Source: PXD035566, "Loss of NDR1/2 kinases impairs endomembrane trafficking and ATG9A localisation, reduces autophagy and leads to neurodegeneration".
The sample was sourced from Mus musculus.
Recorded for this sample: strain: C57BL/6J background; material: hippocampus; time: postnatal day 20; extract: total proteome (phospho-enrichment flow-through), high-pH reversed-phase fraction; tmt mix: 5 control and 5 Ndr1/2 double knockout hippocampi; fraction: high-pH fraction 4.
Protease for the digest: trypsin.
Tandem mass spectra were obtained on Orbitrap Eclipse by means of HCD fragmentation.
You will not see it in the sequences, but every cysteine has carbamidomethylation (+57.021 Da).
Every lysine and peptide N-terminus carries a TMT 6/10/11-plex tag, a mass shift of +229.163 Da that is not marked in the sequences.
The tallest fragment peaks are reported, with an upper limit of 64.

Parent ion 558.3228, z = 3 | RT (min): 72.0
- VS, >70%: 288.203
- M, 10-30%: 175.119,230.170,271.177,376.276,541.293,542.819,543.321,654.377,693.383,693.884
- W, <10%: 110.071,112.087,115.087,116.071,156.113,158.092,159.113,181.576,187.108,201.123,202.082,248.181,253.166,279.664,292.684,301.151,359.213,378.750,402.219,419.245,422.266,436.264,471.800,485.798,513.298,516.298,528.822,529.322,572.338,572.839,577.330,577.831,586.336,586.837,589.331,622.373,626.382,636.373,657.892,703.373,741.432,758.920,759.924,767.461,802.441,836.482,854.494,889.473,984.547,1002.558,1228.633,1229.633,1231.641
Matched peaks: 175.119 y1, 288.203 y2, 589.331 y5, 703.373 y6, 802.441 y7, 889.473 y8, 1002.558 y9, 636.373 y11²⁺, 693.884 y12²⁺, 402.219 b2, 279.664 b3²⁺, 436.264 b6²⁺, 485.798 b7²⁺, 542.819 b8²⁺, 586.336 b9²⁺, 693.383 b11²⁺, 158.092 y1-NH3, 271.177 y2-NH3, 984.547 y9-H2O, 541.293 b3-NH3, 654.377 b4-NH3, 767.461 b5-NH3, 854.494 b6-NH3, 577.330 b9-H2O²⁺, 159.113 int. SV-CO, 187.108 int. SV, 201.123 int. IS, 202.082 int. NS, 301.151 int. SVN, 112.087 R-NH3 immonium, 230.170 tag ion, 543.321 b8²⁺ M+1, 577.831 b9-H2O²⁺ M+1, 586.837 b9²⁺ M+1
Call: GDRIISVNSVDLR
Estimated probability: 99%
Not ruled out: none
Modified residues: only the fixed ones; Formula: C68[13C]4H126N21[15N]O23; Monoisotopic mass: 1671.9471 Da; Error: -0.3 ppm; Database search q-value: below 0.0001; Order not fixed by the main ion series: V10-D11